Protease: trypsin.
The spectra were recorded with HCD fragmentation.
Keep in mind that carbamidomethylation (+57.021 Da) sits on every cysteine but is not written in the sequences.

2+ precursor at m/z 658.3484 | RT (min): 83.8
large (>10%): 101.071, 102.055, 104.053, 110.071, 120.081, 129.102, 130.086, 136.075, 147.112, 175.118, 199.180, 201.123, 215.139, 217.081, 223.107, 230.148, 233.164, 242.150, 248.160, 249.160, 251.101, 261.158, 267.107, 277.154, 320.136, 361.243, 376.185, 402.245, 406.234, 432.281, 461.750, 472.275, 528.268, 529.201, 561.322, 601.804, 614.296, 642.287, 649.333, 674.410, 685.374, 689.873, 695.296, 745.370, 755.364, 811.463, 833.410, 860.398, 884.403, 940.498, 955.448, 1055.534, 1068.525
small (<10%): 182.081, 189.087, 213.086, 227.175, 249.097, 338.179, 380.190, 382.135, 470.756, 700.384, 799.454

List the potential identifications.
LFN[Deamidated]EHIEALTK (0.99)

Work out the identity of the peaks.
147.11 (y1) | 248.16 (y2) | 361.24 (y3) | 432.28 (y4) | 561.32 (y5) | 674.41 (y6) | 811.46 (y7) | 406.23 (y7++) | 940.50 (y8) | 470.76 (y8++) | 1055.53 (y9) | 528.27 (y9++) | 601.80 (y10++) | 261.16 (b2) | 376.19 (b3) | 642.29 (b5) | 755.36 (b6) | 884.40 (b7) | 955.45 (b8) | 1068.53 (b9) | 129.10 (y1-H2O) | 130.09 (y1-NH3) | 230.15 (y2-H2O) | 461.75 (y8-H2O++) | 233.16 (a2) | 649.33 (precursor-H2O++) | 215.14 (int LT) | 249.10 (int EH-H2O) | 267.11 (int EH) | 380.19 (int EHI) | 382.14 (int N[Deamidated]EH) | 529.20 (int FN[Deamidated]EH) | 102.06 (E immonium) | 110.07 (H immonium) | 120.08 (F immonium)

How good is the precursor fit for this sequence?
Theoretical m/z = 658.3483, thus error = +0.2 ppm.

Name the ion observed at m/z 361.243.
At m/z 361.243 the ion is y3, which denotes the last 3 residues (LTK), charge 1+.